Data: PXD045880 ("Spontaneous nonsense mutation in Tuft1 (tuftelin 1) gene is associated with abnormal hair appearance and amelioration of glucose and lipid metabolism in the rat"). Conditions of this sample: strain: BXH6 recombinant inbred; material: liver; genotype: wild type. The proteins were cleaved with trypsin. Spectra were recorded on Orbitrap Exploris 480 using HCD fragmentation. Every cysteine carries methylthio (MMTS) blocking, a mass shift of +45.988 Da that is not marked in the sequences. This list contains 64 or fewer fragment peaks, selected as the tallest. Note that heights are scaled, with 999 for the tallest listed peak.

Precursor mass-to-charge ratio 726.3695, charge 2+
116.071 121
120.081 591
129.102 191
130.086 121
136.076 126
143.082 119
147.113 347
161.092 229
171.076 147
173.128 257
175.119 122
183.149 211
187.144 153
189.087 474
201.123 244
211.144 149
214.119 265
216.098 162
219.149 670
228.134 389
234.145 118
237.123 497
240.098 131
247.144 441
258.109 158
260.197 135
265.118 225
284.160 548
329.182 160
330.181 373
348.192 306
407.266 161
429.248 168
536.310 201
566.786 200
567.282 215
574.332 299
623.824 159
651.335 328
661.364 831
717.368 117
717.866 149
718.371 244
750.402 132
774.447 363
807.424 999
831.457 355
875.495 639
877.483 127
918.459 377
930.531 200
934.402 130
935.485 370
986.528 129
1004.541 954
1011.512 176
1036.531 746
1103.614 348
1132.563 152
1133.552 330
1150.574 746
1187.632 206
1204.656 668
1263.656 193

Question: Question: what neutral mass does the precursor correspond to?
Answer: It is 1450.724 Da, since (m/z − 1.00728) × 2 gives that value.

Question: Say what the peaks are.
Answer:
y1: 147.113
y2: 260.197
y3: 407.266
y4: 536.310
y5: 651.335
y6: 750.402
y7: 807.424
y8: 935.485
y9: 1036.531
y10: 1150.574
y11: 1263.656
b2: 189.087
y1-H2O: 129.102
y1-NH3: 130.086
y8-NH3: 918.459
y10-H2O: 1132.563
y10-NH3: 1133.552
y10-H2O 2+: 566.786
y10-NH3 2+: 567.282
y11-NH3 2+: 623.824
b2-H2O: 171.076
b3-H2O: 284.160
a2: 161.092
precursor-H2O 2+: 717.368
precursor-NH3 2+: 717.866
internal NT: 216.098
internal LN: 228.134
internal TLN: 329.182
immonium F: 120.081
precursor-NH3 2+ iso1: 718.371

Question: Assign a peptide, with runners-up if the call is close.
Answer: STLNTQGVDEFLK (prob. 90%)